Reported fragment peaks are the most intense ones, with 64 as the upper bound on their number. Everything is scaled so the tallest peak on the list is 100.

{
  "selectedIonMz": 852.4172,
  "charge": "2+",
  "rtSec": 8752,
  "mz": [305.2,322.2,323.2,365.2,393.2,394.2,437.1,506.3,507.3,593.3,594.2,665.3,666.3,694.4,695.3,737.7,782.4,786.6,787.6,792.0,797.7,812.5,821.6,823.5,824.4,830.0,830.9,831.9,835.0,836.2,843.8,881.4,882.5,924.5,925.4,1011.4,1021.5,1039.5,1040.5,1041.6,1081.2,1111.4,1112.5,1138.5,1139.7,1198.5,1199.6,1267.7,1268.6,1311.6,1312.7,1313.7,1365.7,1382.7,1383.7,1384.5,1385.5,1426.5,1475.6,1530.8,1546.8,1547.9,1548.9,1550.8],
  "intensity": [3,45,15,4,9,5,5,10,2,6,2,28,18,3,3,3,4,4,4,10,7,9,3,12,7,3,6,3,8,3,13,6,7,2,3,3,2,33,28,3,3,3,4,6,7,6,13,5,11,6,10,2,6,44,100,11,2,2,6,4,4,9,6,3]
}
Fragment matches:
322.2,y2
437.1,y3
665.3,y5
881.4,y7
1111.4,y9
1198.5,y10
1311.6,y11
393.2,b1
506.3,b2
593.3,b3
694.4,b4
823.5,b5
924.5,b6
1039.5,b7
1138.5,b8
1267.7,b9
1382.7,b10
305.2,y2-NH3
1021.5,b7-H2O
365.2,a1
507.3,b2 isotope
594.2,b3 isotope
824.4,b5 isotope
Likeliest peptide: [TMT6plex]-YLSTETDVEDFR
Conf.: very high, 99%
Chemical formula: C72[13C]4H115N16[15N]O27; Calculated mass: 1702.8253 Da; Precursor error: -3.2 ppm; Matched intensity: 40%; Bonds covered: 10 of 11; Peptide ends: one end was not made by the enzyme; Order not fixed by the main ion series: F11-R12

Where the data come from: This one is from Rattus norvegicus. Sample conditions: strain: Han Wistar (RjHan:WI); time: 12 weeks on diet; diet: CDAA and CSAA animals mixed in one TMT plex. Protease: trypsin. Instrument = Orbitrap Fusion Lumos; fragmentation = CID. Expect fragment mass errors of up to 0.5 m/z.